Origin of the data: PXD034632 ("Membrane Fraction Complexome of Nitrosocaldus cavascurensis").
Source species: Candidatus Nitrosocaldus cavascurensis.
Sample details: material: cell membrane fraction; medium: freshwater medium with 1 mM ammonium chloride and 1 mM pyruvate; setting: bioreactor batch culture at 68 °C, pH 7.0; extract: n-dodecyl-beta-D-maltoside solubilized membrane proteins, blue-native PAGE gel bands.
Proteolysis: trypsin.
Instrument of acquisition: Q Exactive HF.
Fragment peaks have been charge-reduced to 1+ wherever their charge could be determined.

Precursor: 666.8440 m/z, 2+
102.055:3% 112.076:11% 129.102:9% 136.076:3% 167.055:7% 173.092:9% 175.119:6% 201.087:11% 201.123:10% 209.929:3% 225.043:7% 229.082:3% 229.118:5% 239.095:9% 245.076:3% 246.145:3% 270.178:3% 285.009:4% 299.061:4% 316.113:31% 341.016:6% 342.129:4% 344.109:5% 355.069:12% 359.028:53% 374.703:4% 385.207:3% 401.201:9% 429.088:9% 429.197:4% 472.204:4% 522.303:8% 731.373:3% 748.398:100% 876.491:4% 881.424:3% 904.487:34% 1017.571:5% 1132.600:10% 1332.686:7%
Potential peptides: {"AEDIK(fo)PEFSIR": 0.90}
PTMs: formylation on K5
Formula: C59H93N15O20
Calculated mass: 1331.6721 Da
Precursor mass error: +1.0 ppm
Matched intensity: 62%
Cleavages seen: 6 of 10
Protein: YNCE-like beta-propeller domain-containing protein (NCAV_0415, A0A2K5APS5)
Organism: Candidatus Nitrosocaldus
Precursor neutral mass: 1331.673 Da
Order not fixed by the main ion series: A1-E2, P6-E7, F8-I10
Fragment ions:
102.055:3%(immonium E) 112.076:11%(?) 129.102:9%(?) 136.076:3%(?) 167.055:7%(?) 173.092:9%(a2) 175.119:6%(y1) 201.087:11%(b2) 201.123:10%(internal SI) 209.929:3%(?) 225.043:7%(?) 229.082:3%(?) 229.118:5%(internal DI) 239.095:9%(?) 245.076:3%(internal ED) 246.145:3%(?) 270.178:3%(?) 285.009:4%(?) 299.061:4%(?) 316.113:31%(b3) 341.016:6%(?) 342.129:4%(?) 344.109:5%(?) 355.069:12%(?) 359.028:53%(?) 374.703:4%(y6^2) 385.207:3%(internal DIK(fo)) 401.201:9%(a4) 429.088:9%(?) 429.197:4%(b4) 472.204:4%(?) 522.303:8%(y4) 731.373:3%(y6-17) 748.398:100%(y6) 876.491:4%(?) 881.424:3%(?) 904.487:34%(y7) 1017.571:5%(y8) 1132.600:10%(y9) 1332.686:7%(p)